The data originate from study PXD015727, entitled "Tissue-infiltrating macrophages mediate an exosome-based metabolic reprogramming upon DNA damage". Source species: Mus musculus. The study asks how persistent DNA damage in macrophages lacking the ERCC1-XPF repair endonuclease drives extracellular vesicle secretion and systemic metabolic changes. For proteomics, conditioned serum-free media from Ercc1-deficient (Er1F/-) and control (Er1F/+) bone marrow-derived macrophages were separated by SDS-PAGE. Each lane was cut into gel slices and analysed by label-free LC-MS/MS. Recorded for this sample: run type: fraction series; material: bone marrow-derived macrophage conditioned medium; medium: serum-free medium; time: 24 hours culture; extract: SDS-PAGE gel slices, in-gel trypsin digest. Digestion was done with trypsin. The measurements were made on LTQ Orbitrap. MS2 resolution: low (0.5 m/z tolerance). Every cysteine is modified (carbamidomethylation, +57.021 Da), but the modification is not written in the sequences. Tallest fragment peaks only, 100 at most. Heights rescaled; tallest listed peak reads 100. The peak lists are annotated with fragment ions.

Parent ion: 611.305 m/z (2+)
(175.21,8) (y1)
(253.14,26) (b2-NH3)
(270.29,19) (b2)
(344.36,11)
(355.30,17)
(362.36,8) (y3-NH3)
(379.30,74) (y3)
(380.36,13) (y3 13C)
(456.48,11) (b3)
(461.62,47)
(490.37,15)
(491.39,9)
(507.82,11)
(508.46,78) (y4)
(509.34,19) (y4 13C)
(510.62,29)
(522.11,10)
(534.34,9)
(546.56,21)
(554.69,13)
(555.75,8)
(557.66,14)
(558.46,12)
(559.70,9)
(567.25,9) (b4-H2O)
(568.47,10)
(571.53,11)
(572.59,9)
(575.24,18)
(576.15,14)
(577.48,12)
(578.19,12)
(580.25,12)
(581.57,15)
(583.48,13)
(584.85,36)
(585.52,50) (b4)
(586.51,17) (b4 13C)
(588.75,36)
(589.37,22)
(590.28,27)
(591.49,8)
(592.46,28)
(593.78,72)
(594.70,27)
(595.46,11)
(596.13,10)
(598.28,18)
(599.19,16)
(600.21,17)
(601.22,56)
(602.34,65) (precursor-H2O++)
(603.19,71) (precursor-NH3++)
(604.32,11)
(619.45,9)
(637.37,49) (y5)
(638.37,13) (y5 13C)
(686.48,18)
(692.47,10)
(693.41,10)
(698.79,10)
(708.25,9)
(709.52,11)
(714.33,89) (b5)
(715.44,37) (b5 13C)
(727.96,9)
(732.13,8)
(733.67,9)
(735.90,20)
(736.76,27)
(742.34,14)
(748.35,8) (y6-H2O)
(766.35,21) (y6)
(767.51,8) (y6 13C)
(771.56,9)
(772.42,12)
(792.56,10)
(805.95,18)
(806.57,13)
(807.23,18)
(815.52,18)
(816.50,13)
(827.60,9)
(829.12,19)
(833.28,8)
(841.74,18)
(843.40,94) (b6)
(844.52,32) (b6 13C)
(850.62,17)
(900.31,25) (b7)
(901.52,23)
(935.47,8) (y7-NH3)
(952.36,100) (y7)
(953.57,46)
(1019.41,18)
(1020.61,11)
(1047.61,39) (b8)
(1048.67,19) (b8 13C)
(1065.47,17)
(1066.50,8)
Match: LRWEEEGFR (very strong)
Intensity explained: 45% | Bond coverage: 7 of 8 | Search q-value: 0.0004 | Protein match: UDP-N-acetylhexosamine pyrophosphorylase-like protein 1 (Uap1l1, Q3TW96) | Position in protein: 91-99 | Species: Mus musculus | Measured neutral mass: 1220.595 Da | Order not shown by the fragments: L1-R2